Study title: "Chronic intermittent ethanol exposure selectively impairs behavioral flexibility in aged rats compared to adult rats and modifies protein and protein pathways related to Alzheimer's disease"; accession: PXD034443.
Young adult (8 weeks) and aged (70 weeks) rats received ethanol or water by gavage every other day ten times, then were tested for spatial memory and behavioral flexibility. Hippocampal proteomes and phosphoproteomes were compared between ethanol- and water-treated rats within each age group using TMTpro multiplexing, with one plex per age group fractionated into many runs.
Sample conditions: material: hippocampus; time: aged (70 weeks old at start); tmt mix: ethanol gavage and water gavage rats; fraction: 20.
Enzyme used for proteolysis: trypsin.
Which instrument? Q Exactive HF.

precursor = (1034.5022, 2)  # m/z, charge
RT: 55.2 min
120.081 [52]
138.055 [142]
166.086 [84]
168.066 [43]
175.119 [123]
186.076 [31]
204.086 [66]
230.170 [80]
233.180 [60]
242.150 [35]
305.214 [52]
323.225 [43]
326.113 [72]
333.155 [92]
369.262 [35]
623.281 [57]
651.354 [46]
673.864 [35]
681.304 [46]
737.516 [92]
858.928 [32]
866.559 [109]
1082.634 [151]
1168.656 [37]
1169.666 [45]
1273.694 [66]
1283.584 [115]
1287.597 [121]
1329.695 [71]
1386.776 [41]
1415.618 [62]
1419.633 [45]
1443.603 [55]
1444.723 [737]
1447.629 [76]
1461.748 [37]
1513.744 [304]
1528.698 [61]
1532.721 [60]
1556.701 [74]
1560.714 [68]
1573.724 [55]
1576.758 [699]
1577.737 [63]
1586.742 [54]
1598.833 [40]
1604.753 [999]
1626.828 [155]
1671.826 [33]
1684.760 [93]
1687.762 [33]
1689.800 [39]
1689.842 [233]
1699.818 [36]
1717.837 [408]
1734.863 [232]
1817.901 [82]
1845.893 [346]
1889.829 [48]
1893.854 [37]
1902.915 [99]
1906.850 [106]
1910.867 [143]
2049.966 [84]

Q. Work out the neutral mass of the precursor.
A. Result 2066.990 Da; calc: (m/z − 1.00728) × 2.

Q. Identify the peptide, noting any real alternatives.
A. [TMTpro]-K[TMTpro]ESESC[Carbamidomethyl]DC[Carbamidomethyl]LQGF
Confidence: 0.99

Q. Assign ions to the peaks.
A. 1604.75 = b(8) | 1444.72 = b(7) | 1576.76 = a(8) | 1717.84 = b(9) | 1845.89 = b(10) | 1689.84 = a(9) | 1082.63 = b(4) | 866.56 = b(2) | 1902.92 = b(11) | 737.52 = b(1) | 333.16 = y(3)-H2O | 166.09 = y(1) | 1817.90 = a(10) | 1329.70 = b(6) | 1586.74 = b(8)-H2O | 120.08 = immonium F | 305.21 = cleaved tag | 1169.67 = b(5) | 1699.82 = b(9)-H2O | 242.15 = int(LQ)

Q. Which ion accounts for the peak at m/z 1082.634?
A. The annotation at m/z 1082.634 is b(4), which stands for the first 4 residues (KESE), charge 1+.

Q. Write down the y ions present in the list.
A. y1.

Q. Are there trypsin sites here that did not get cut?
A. 1 altogether: after K1.